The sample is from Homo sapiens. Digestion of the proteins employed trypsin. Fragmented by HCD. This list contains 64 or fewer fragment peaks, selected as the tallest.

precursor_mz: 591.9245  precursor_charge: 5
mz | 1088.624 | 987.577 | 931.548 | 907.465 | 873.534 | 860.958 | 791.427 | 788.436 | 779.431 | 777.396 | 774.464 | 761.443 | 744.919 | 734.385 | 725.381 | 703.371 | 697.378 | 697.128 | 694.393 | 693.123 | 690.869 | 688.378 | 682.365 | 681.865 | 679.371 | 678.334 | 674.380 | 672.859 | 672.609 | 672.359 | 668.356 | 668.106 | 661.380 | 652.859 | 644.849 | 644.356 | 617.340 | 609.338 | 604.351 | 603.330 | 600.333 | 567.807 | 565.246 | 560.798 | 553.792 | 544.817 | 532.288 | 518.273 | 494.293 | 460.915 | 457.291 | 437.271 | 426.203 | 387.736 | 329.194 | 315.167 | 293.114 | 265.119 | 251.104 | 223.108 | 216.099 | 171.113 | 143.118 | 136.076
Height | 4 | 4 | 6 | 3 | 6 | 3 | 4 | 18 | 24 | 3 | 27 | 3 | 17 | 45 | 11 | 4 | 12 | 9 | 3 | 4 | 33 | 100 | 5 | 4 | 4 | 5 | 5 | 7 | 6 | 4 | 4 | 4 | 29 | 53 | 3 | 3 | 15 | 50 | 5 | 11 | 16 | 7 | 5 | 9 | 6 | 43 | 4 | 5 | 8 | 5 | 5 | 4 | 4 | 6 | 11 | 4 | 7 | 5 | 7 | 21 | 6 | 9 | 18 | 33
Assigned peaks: {"329.194": "y3 +GPR", "457.291": "y4 +K", "661.380": "y6 +GF", "774.464": "y7 +L", "387.736": "y7++", "873.534": "y8 +V", "437.271": "y8++", "987.577": "y9 +N", "494.293": "y9++", "1088.624": "y10 +T", "544.817": "y10++", "609.338": "y11++ +E", "690.869": "y12++ +Y", "460.915": "y12+++", "734.385": "y13++ +S", "171.113": "b2 +GL", "560.798": "b11++", "617.340": "b12++ +L", "652.859": "b13++ +A", "688.378": "b14++ +A", "744.919": "b15++ +I", "788.436": "b16++ +S", "644.356": "y6-NH3", "600.333": "y11-H2O++", "681.865": "y12-H2O++", "725.381": "y13-H2O++", "679.371": "b14-H2O++", "779.431": "b16-H2O++", "860.958": "b17-H2O++", "143.118": "a2", "216.099": "int(TN)", "223.108": "int(SY-CO)", "251.104": "int(SY)", "265.119": "int(YE-CO)", "293.114": "int(YE)", "315.167": "int(TNV)", "136.076": "Imm-Y", "682.365": "y12-H2O++ M+1"}
Assignment: GLVGAAHTRQELAAISYETNVLGFKGPR (99%)
Molecular formula: C131H211N39O39; Intensity explained: 83%; Protein match: Tubby-related protein 3 (TULP3, O75386); Protein positions: 292-319; Taxon: Homo sapiens; Residues whose order the peaks leave open: G1-L2, V3-E11, G23-F24, G26-R28